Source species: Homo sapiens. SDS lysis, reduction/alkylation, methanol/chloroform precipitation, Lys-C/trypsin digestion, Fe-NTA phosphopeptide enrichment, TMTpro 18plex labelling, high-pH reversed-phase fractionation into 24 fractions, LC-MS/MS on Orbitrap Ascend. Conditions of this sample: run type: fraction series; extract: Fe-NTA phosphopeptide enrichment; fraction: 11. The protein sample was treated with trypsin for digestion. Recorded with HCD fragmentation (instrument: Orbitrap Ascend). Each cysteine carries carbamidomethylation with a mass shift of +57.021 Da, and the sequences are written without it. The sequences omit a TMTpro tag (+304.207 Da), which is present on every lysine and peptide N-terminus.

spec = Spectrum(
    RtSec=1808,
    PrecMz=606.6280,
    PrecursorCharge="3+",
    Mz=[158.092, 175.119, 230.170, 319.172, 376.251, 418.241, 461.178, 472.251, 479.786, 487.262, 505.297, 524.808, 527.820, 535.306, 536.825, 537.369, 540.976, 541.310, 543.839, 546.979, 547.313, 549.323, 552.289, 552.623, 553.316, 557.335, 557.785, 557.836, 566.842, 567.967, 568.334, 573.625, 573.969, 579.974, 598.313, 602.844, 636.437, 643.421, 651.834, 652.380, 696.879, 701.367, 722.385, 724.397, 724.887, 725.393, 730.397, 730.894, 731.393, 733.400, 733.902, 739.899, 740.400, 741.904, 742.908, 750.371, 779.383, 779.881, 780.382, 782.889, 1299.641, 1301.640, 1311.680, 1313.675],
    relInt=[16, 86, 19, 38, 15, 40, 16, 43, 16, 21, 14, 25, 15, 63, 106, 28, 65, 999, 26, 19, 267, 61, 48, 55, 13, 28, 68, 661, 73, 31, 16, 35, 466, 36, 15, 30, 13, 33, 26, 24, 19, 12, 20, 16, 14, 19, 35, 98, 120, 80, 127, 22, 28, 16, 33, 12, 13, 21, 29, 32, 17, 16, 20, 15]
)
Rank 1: AES[Phospho]KES[Phospho]VGSR
How sure: 0.99
Modified residues: phosphorylation on S3 and phosphorylation on S6 | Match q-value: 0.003 | Source protein: Microtubule-associated protein 1S (MAP1S, Q66K74) | Taxon: Homo sapiens | Observed mass: 1816.862 Da
Peak labels: 175.119 [y(1)], 319.172 [y(3)], 418.241 [y(4)], 376.251 [b(1)], 505.297 [b(2)], 158.092 [y(1)-NH3], 487.262 [y(5)-H3PO4], 524.808 [y(7)-H3PO4++], 568.334 [b(5)-H3PO4++], 651.834 [b(6)-H3PO4++], 701.367 [b(7)-H3PO4++], 573.969 [prec-H3PO4+++]